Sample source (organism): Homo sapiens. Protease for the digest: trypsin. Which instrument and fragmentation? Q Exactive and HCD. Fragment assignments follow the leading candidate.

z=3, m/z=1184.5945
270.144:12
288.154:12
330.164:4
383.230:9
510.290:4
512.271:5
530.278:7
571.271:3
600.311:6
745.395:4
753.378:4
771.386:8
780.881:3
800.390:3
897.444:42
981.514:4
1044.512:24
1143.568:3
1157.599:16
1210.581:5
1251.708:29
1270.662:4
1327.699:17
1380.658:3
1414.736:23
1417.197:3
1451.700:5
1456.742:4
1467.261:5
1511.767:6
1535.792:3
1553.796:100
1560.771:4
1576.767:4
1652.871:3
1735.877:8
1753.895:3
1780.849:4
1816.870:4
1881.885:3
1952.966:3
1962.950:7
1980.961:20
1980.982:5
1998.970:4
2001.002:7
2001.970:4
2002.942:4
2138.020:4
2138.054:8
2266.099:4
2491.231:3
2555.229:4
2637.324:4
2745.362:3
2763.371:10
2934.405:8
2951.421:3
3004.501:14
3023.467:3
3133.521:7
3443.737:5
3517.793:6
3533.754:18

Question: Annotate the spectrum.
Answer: {"1553.80": "y13", "897.44": "y7", "1044.51": "y8", "1414.74": "b14", "1980.96": "b19-H2O", "1327.70": "y11", "1157.60": "b12", "3004.50": "y27-H2O", "270.14": "b3-H2O", "288.15": "b3", "2763.37": "y24", "383.23": "b4-H2O", "771.39": "b8-H2O", "530.28": "b5", "3133.52": "y28-H2O", "600.31": "y4", "512.27": "b5-H2O", "330.16": "internal-SLE", "510.29": "internal-PEGLL", "2637.32": "b25-H2O", "1998.97": "b19", "981.51": "b10-H2O", "1780.85": "b17-H2O", "1456.74": "y12", "2745.36": "y24-H2O", "1417.20": "y25-NH3^2+", "1753.90": "y15", "2951.42": "y26", "1535.79": "y13-H2O", "1652.87": "y14", "1881.89": "b18-H2O", "800.39": "y6", "2491.23": "b24-NH3"}

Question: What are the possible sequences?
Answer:
  SLSLEATSPLSAEKHSC[+57.0215]TVPEGLLFPAEYYVR - 99%

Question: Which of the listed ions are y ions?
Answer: y4, y6, y7, y8, y11, y12, y13, y14, y15, y24 and y26.

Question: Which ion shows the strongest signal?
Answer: The annotation at m/z 1553.796 is y13, which stands for the last 13 residues (PEGLLFPAEYYVR), charge 1+.

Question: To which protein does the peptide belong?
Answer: Partner and localizer of BRCA2 (PALB2, Q86YC2), residues 380 to 411.

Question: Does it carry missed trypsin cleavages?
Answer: 1: after K14.